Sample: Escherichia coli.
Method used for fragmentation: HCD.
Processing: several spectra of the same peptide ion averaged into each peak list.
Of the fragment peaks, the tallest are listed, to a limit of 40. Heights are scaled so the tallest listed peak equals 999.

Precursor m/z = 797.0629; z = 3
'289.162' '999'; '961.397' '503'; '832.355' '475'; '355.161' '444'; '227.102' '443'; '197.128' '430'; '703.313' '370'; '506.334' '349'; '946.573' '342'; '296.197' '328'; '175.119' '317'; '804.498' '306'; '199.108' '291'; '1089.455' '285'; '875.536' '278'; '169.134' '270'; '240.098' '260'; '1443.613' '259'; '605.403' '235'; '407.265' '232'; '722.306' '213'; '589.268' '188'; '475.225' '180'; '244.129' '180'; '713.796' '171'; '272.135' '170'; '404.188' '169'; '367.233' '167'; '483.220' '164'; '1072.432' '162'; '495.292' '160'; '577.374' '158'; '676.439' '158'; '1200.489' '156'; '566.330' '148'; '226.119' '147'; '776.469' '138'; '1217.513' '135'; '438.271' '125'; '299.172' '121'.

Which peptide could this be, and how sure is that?
- VPLPVVAQAAPEQQEENNADNR - 99%

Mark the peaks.
  169.13 a2
  175.12 y1
  197.13 b2
  199.11 int PE-CO
  227.10 int PE
  272.14 y2-NH3
  289.16 y2
  296.20 int PVV
  299.17 int VAQ
  355.16 int PEQ
  367.23 int PVVA
  404.19 y3
  407.27 b4
  475.23 y4
  483.22 int PEQQ
  495.29 int PVVAQ
  506.33 b5
  566.33 int PVVAQA
  577.37 int PLPVVA
  589.27 y5
  605.40 b6
  676.44 b7
  703.31 y6
  713.80 y12-NH3(2+)
  722.31 y12(2+)
  804.50 b8
  832.36 y7
  875.54 b9
  946.57 b10
  961.40 y8
  1072.43 y9-NH3
  1089.46 y9
  1200.49 y10-NH3
  1217.51 y10
  1443.61 y12

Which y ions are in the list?
y1, y2, y3, y4, y5, y6, y7, y8, y9, y10 and y12.

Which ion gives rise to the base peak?
You are looking at y2 at m/z 289.162, which corresponds to the last 2 residues (NR), charge 1+.

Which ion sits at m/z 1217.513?
m/z 1217.513 is y10: the last 10 residues (QQEENNADNR), charge 1+.

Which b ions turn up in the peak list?
b2, b4, b5, b6, b7, b8, b9 and b10.